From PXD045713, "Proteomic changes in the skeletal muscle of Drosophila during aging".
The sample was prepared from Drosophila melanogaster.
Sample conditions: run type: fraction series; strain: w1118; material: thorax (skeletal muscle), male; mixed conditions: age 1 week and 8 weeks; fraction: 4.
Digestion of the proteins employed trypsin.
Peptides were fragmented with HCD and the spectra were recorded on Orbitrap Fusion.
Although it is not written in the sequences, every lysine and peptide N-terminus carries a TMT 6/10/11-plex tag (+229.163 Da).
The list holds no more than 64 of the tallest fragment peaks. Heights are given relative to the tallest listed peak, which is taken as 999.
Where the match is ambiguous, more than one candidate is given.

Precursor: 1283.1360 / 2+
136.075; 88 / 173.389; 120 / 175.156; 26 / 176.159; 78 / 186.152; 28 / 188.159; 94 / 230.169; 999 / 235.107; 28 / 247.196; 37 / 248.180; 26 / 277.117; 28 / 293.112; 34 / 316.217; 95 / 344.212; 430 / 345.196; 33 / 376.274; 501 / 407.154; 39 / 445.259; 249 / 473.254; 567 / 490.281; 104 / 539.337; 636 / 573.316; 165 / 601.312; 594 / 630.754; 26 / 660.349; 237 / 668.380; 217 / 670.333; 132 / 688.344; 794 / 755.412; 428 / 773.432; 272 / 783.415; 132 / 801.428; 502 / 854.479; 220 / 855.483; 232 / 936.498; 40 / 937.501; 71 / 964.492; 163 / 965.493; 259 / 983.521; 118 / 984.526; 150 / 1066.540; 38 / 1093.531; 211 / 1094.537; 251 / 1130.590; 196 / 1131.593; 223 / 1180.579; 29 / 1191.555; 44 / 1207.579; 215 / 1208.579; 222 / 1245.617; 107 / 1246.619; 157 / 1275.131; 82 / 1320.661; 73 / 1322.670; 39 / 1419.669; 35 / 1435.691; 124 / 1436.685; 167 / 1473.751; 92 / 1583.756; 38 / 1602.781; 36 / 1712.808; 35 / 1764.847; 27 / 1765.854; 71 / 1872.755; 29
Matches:
- NEQSIYENIDFEVSEYK	99%
PTMs: only the fixed ones | Theoretical neutral mass: 2564.2688 Da | Precursor mass error: -4.4 ppm | Intensity explained: 86% | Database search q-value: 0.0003 | Taxon: Drosophila melanogaster | Order not fixed by the main ion series: none
Ion assignments: 136.08 (Y immonium) | 230.17 (whole tag) | 277.12 (internal-FE) | 293.11 (internal-YE) | 316.22 (a(1)) | 344.21 (b(1)) | 376.27 (y(1)) | 407.15 (internal-YEN) | 445.26 (a(2)) | 473.25 (b(2)) | 539.34 (y(2)) | 573.32 (a(3)) | 601.31 (b(3)) | 660.35 (a(4)) | 668.38 (y(3)) | 670.33 (b(4)-H2O) | 688.34 (b(4)) | 755.41 (y(4)) | 773.43 (a(5)) | 783.42 (b(5)-H2O) | 801.43 (b(5)) | 854.48 (y(5)) | 855.48 (y(5)+i) | 936.50 (a(6)) | 964.49 (b(6)) | 983.52 (y(6)) | 1093.53 (b(7)) | 1094.54 (b(7)+i) | 1130.59 (y(7)) | 1131.59 (y(7)+i) | 1207.58 (b(8)) | 1208.58 (b(8)+i) | 1245.62 (y(8)) | 1246.62 (y(8)+i) | 1320.66 (b(9)) | 1435.69 (b(10)) | 1436.69 (b(10)+i) | 1764.85 (y(12))